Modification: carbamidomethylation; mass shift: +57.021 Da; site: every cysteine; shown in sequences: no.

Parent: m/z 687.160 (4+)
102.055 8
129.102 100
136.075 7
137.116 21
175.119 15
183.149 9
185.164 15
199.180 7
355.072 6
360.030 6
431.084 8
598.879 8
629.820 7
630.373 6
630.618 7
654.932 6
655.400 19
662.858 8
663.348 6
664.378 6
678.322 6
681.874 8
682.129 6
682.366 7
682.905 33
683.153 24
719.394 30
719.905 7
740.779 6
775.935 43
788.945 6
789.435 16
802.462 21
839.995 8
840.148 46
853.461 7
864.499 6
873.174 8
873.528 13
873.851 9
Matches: {"KVLGEKGKNIKIISKIENHEGVRR": 0.90}
Mods: none | Intensity explained: 44% | Backbone bonds with an ion: 8 of 23 | Protein's organism: Homo sapiens
Ion assignments: 102.06 = imm. E, 175.12 = y1, 630.37 = y22++++, 654.93 = b12++, 662.86 = y11++, 682.91 = precursor-NH3++++, 683.15 = precursor-NH3++++ isotope, 719.39 = y12++, 775.94 = y13++, 802.46 = y21+++, 840.00 = y14++, 840.15 = y22+++, 873.17 = y23+++

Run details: The sample originates from Homo sapiens. Digestion: trypsin. MS/MS fragmentation: HCD.